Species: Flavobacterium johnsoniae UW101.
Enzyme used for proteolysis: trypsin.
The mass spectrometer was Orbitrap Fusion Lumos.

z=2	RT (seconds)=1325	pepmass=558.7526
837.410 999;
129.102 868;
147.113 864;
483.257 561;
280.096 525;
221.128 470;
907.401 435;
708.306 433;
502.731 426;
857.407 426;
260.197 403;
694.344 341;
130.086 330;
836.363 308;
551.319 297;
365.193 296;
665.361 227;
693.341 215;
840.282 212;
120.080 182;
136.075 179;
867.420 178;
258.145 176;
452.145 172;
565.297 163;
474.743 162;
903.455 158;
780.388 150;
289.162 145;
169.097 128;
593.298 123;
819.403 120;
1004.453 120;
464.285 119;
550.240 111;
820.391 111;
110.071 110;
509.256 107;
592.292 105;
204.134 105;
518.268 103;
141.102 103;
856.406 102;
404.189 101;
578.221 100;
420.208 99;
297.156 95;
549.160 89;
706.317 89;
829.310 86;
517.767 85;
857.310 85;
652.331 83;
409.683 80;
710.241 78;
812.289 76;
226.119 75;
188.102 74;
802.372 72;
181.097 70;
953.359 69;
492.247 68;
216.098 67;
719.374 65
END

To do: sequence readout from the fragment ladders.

With a charge of 2+, the precursor at m/z 558.7526 amounts to 1115.491 Da as a neutral molecule.

y series, C-terminal residue first, counted from water plus a proton (19.018):
y1 147.113: +128.095 = K
y2 260.197: +113.084 = L/I
y4 464.285: +204.088 = possibly F + G
y5 551.319: +87.034 = S
y6 665.361: +114.042 = N
y7 780.388: +115.027 = D
y8 837.410: +57.022 = G
Interval from the last y ion to the full peptide (MH+): 279.09 = residues left unassigned

b fragments, read from the N-terminus, starting with one proton (1.007):
b 280.096: +279.089 = residues left unassigned
b 452.145: +172.049 = possibly D + G
b 710.241: +258.096 = perhaps E + E
b 857.310: +147.069 = F
Remaining mass between the last b ion and MH+ - H2O: 241.18 = possibly K + L/I

Between the cleavages of b 710.241 and y 464.285, by the precursor mass: 57.02 = G

What the steps support is [279.089 Da]GDNSGFLK; they leave the rest open. Any L could be I.

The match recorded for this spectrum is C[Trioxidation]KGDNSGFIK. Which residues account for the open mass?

279.089 Da is C[Trioxidation]K, whose residues add up to 279.089.
Calculated mass 1115.492 Da; observed 1115.491 Da.

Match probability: 90%
Matched peaks: 120.08 -> imm. F, 129.10 -> y1-H2O+, 130.09 -> y1-NH3+, 147.11 -> y1+, 260.20 -> y2+, 280.10 -> b2+, 452.15 -> b4+, 464.29 -> y4+, 474.74 -> y9-NH3++, 483.26 -> y9++, 549.16 -> b5-NH3+, 550.24 -> precursor-NH3++, 551.32 -> y5+, 665.36 -> y6+, 710.24 -> b7+, 780.39 -> y7+, 819.40 -> y8-H2O+, 820.39 -> y8-NH3+, 829.31 -> a8+, 837.41 -> y8+, 840.28 -> b8-NH3+, 857.31 -> b8+, 953.36 -> b9-NH3+